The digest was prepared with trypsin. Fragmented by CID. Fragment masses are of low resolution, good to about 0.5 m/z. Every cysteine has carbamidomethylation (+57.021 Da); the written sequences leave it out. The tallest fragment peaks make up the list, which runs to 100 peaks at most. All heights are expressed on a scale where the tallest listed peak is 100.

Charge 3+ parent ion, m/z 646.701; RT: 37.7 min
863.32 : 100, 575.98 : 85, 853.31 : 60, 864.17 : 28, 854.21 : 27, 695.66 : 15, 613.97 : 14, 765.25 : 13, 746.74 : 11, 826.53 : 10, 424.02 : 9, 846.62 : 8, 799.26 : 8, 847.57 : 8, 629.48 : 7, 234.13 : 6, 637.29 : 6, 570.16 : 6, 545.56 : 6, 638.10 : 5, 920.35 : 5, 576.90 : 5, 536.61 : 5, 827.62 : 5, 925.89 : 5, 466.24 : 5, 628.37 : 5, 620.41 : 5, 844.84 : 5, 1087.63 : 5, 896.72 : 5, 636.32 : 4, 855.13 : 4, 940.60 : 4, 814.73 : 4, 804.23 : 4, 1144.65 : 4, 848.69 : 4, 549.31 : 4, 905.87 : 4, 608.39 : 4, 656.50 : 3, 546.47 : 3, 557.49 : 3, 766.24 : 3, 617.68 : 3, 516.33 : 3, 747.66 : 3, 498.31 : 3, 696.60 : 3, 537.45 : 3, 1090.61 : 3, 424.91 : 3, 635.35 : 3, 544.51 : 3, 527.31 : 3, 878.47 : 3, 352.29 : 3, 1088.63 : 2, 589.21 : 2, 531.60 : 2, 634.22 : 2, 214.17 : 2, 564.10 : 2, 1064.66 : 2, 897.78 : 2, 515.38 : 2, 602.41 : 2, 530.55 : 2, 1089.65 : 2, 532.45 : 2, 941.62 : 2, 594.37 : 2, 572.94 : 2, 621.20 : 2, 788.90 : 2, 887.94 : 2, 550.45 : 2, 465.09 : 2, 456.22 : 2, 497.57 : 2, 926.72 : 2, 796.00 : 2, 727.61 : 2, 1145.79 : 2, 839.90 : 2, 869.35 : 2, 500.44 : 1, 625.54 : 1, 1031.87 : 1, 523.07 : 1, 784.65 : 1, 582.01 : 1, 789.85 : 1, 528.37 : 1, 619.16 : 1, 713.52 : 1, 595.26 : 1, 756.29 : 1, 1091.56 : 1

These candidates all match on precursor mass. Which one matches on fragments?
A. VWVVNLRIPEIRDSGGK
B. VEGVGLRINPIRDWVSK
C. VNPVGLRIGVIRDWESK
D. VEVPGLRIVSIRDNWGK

Candidate C. Matching b and y ions: 9 for A, 10 for B, 16 for C and 10 for D.

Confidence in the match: 99%
Fragment matches:
| m/z | ion |
|---|---|
| 234.13 | y2 |
| 549.31 | y4 |
| 765.25 | y13++ |
| 863.32 | y15++ |
| 575.98 | y15+++ |
| 613.97 | y16+++ |
| 214.17 | b2 |
| 695.66 | b13++ |
| 853.31 | b15++ |
| 550.45 | y4 iso1 |